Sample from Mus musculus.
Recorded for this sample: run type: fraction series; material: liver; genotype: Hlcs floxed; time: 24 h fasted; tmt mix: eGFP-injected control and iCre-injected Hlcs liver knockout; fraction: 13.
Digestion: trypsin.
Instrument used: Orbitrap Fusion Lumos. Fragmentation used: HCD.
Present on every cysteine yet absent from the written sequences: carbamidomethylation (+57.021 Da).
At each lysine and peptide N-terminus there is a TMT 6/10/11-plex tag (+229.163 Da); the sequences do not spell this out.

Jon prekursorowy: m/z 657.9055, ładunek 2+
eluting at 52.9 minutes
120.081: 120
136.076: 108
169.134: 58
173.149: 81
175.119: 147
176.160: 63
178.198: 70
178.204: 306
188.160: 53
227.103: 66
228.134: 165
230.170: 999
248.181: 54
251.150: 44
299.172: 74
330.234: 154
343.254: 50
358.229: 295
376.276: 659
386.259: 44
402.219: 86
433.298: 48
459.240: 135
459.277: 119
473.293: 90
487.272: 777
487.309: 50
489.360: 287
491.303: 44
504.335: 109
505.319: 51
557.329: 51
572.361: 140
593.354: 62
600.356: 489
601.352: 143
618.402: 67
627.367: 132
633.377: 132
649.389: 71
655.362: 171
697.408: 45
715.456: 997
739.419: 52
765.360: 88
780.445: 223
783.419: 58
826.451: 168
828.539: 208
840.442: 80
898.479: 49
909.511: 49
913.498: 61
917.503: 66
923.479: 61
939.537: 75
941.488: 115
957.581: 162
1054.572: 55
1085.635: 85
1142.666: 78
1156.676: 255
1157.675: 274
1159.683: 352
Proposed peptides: {"QELPELK": 0.99}
Theoretical neutral mass: 1313.7960 Da; Share of listed intensity explained: 55%; Cleavages seen: 6 of 6; Protein's organism: Mus musculus; Precursor neutral mass: 1313.796 Da; Residues whose order the peaks leave open: none
Identified fragments:
ion	m/z
tag ion	230.170
y4	715.456
b2	487.272
y1	376.276
b3	600.356
b1	358.229
y2	489.360
y5	828.539
b5	826.451
y6	957.581
a1	330.234
a3	572.361
a2	459.277
b6	939.537
precursor-NH3++	649.389
y3	618.402
internal PE	227.103
b4	697.408